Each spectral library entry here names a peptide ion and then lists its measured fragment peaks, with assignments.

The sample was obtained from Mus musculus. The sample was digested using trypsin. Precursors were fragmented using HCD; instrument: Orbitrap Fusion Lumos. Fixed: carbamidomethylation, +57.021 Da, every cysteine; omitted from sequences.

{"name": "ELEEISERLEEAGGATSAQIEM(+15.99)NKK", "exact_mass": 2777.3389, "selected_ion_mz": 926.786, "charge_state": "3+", "peaks": [[197.13, 0.355], [215.14, 1.000, "a2"], [225.12, 0.260, "b2-H2O"], [243.13, 0.496, "b2"], [259.09, 0.401, "internal EE"], [354.17, 0.371, "b3-H2O"], [372.18, 0.352, "b3"], [483.21, 0.401, "b4-H2O"], [501.22, 0.370, "b4"], [583.30, 0.293, "y10^2"], [615.32, 0.248], [647.32, 0.259, "y12^2"], [665.33, 0.653, "y5"], [744.36, 0.339], [771.88, 0.248, "b14^2"], [778.42, 0.616, "y6"], [857.45, 0.221], [889.45, 0.270, "y7-NH3"], [905.45, 0.295, "p-CH4SO^3"], [906.48, 0.563, "y7"], [913.51, 0.286, "y8-CH4SO"], [920.79, 0.342, "p-H2O^3"], [921.44, 0.276], [977.51, 0.685, "y8"], [986.49, 0.440, "b8"], [1000.53, 0.377], [1042.53, 0.261], [1051.03, 0.367, "y20-CH4SO^2"], [1064.55, 0.968, "y9"], [1074.53, 0.212, "y20-NH3^2"], [1083.03, 0.837, "y20^2"], [1084.06, 0.228], [1099.57, 0.231, "b9"], [1101.58, 0.452], [1107.57, 0.328, "y21-CH4SO^2"], [1108.09, 0.275], [1139.57, 0.479, "y21^2"], [1165.60, 0.775, "y10"], [1172.10, 0.228, "y22-CH4SO^2"], [1172.60, 0.413, "y22-CH4SO^2+i"], [1204.11, 0.423, "y22^2"], [1204.60, 0.629], [1210.59, 0.208, "b10-H2O"], [1228.16, 0.221], [1228.60, 0.457, "b10"], [1229.62, 0.287], [1236.65, 0.472, "y11"], [1237.12, 0.579], [1237.59, 0.255], [1260.12, 0.297, "y23-NH3^2"], [1268.64, 0.804, "y23^2"], [1269.11, 0.829], [1269.59, 0.307], [1286.67, 0.240, "y13-CH4SO"], [1293.65, 0.266, "y12"], [1339.64, 0.290, "b11-H2O"], [1350.68, 0.375, "y13"], [1357.67, 0.671, "b11"], [1358.65, 0.293], [1428.70, 0.446, "b12"], [1485.73, 0.331, "b13"], [1542.74, 0.352, "b14"], [1543.72, 0.227], [1613.77, 0.418, "b15"]]}
P(correct): 0.99